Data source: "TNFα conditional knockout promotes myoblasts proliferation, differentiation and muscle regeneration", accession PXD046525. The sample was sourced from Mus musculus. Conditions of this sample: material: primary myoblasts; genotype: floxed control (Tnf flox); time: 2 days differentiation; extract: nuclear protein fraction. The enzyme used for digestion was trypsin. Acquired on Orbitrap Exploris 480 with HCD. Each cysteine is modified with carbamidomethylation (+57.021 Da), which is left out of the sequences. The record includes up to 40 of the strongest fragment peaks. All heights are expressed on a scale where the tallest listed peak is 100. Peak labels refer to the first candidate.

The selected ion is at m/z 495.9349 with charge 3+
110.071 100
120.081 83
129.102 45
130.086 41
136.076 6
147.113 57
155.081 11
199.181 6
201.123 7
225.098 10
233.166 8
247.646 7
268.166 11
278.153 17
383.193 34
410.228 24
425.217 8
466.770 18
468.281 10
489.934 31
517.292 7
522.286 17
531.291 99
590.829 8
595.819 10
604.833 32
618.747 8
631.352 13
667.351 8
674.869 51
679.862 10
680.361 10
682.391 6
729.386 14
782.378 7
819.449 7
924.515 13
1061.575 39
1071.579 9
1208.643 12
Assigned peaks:
y1 +K: 147.113
y2 +M: 278.153
y3 +F: 425.217
y5 +IE: 667.351
y6 +D: 782.378
y10++: 631.352
y11++ +S: 674.869
b2 +HS: 225.098
b4++ +LR: 247.646
b7 +PLD: 819.449
b7++: 410.228
b8++ +I: 466.770
b9 +E: 1061.575
b9++: 531.291
b10 +F: 1208.643
y1-H2O: 129.102
y1-NH3: 130.086
b9-H2O++: 522.286
b10-H2O++: 595.819
p-H2O+++: 489.934
int(SL): 201.123
imm(H): 110.071
imm(F): 120.081
Leading candidate: HSLRPLDIEFMK
Confidence in the match: 80%
Alternative assignments: HSLRPLDLEFMK (confidence 15%)
Neutral mass: 1484.783 Da